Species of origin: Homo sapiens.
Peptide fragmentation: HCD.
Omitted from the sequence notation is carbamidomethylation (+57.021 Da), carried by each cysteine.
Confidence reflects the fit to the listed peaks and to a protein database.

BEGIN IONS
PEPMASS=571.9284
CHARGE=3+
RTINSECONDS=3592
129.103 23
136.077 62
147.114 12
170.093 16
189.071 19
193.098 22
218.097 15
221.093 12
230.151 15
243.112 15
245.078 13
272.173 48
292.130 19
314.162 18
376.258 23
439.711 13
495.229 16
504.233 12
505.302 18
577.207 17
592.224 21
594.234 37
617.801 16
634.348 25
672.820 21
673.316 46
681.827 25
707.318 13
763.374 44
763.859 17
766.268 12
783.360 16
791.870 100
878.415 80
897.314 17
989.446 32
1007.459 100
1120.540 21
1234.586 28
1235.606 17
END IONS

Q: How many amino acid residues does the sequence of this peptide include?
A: 14 residues long.

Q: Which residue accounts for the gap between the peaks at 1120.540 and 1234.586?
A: The peaks are 114.046 apart, matching asparagine (N) with residue mass 114.043.

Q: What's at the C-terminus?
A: Lysine, symbol K.

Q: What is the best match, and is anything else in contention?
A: MGYQNIEDEEETKK
Confidence in the match: high, 99%

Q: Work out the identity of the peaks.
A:
- y1-18, 129.103
- imm. Y, 136.077
- y1, 147.114
- b2, 189.071
- int. GY-28, 193.098
- int. GY, 221.093
- int. TK, 230.151
- int. QN, 243.112
- int. ED, 245.078
- int. YQ, 292.130
- y3, 376.258
- y7^2+, 439.711
- y8-18^2+, 495.229
- y8^2+, 504.233
- y4, 505.302
- b5-17, 577.207
- b5, 594.234
- y10^2+, 617.801
- y5, 634.348
- y11-18^2+, 672.820
- y11-17^2+, 673.316
- y11^2+, 681.827
- b6, 707.318
- y13-17^2+, 783.360
- y13^2+, 791.870
- y7, 878.415
- y8-18, 989.446
- y8, 1007.459
- y9, 1120.540
- y10, 1234.586

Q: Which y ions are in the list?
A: y1, y3, y4, y5, y7, y8, y9, y10, y11 and y13.

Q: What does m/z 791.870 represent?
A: The peak at m/z 791.870 comes from y13^2+, that is, the last 13 residues (GYQNIEDEEETKK), charge 2+.